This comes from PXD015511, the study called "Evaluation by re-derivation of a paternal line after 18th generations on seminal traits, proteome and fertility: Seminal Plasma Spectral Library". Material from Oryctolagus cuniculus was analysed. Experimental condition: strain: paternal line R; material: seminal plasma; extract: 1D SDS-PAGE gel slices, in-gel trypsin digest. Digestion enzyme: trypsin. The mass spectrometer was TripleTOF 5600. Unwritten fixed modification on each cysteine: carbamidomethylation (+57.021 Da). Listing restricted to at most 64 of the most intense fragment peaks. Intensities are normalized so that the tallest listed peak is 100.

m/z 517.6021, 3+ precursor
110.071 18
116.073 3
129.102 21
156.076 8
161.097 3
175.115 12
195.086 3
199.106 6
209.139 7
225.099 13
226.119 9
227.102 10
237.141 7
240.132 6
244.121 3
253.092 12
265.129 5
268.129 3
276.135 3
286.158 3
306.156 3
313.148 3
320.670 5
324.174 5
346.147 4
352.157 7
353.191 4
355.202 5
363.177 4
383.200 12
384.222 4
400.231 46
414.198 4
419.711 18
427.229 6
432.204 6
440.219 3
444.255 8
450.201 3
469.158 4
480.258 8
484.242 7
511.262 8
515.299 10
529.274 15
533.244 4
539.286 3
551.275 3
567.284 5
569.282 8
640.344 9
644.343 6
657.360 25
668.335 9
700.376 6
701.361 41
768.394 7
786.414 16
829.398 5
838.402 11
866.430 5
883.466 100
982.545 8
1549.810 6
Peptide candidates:
* TSKDHVPEKEPQR [firm, 99%]
Modifications: none; Elemental formula: C65H107N21O23; Calculated monoisotopic mass: 1549.7849 Da; Share of listed intensity explained: 57%; Bond coverage: 7 of 12; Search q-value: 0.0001; Protein: Semen coagulum protein (SVP200, A0A7M1IL81)
Annotation: 400.231 -> y3, 529.274 -> y4, 657.360 -> y5, 786.414 -> y6, 883.466 -> y7, 982.545 -> y8, 432.204 -> b4, 668.335 -> b6, 383.200 -> b7(2+), 511.262 -> y4-H2O, 640.344 -> y5-NH3, 320.670 -> y5-NH3(2+), 768.394 -> y6-H2O, 866.430 -> y7-NH3, 414.198 -> b4-H2O, 276.135 -> b5-H2O(2+), 567.284 -> b10-H2O(2+), 225.099 -> internal-DH-CO, 226.119 -> internal-PQ, 227.102 -> internal-PE, 253.092 -> internal-DH, 480.258 -> internal-KDHV, 484.242 -> internal-PEKE, 110.071 -> immonium H